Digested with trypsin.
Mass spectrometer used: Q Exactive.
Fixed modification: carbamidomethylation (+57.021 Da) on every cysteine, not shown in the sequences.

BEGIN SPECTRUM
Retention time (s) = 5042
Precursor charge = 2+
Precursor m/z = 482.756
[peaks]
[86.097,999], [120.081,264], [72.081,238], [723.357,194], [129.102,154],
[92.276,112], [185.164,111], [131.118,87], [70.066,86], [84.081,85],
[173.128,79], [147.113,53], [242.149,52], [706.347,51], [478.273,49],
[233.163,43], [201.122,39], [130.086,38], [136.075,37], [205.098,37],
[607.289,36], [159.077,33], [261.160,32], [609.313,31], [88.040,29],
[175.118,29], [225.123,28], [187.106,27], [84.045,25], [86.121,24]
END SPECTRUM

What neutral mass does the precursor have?
963.497 Da = 2 × (m/z − 1.00728).

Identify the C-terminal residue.
Arginine (R)

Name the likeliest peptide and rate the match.
IQNMGFVR (95%)

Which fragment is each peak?
72.081: Imm-V
84.045: Imm-Q-NH3
86.097: Imm-L/I
120.081: Imm-F
175.118: y1
205.098: int(GF)
225.123: b2-NH3
242.149: b2
478.273: y4
609.313: y5
723.357: y6

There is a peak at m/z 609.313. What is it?
m/z 609.313 is identified as y5, representing the last 5 residues (MGFVR), charge 1+.

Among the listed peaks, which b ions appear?
b2.

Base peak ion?
m/z 86.097 corresponds to Imm-L/I, i.e. the immonium ion of leucine or isoleucine.

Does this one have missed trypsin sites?
It has none.